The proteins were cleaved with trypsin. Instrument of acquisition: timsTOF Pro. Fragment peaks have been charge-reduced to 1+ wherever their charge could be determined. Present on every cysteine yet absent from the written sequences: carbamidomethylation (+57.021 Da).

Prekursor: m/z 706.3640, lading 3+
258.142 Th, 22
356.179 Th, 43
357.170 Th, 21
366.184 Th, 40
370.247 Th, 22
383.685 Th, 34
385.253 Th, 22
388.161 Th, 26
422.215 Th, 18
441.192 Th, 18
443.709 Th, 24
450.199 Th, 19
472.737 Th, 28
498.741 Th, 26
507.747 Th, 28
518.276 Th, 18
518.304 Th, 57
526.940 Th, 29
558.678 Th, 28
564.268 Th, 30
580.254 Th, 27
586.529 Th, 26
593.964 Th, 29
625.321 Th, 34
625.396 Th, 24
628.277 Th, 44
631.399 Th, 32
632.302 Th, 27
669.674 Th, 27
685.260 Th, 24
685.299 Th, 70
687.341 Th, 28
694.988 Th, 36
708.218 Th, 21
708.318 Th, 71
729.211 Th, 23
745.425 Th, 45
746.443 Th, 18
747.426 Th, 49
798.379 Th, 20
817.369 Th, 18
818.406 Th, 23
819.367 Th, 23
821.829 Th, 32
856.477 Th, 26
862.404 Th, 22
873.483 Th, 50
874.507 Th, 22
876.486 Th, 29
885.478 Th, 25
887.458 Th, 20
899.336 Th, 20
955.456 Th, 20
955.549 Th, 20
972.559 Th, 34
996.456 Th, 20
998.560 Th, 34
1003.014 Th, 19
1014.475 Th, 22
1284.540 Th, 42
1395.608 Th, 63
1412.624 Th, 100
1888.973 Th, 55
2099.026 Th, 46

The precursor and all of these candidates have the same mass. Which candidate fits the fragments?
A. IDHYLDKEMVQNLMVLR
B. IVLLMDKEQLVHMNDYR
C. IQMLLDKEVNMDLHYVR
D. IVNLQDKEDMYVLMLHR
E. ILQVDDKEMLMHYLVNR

A.

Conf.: high
Interpreted peaks: 518.30: y4 | 1888.97: y15 | 873.48: y7 | 745.43: y6 | 366.18: b3 | 972.56: y8 | 631.40: y5 | 564.27: b9-H2O++ | 507.75: b8++ | 856.48: y7-NH3 | 498.74: b8-H2O++ | 1014.48: b8 | 370.25: y3-NH3 | 955.55: y8-NH3 | 996.46: b8-H2O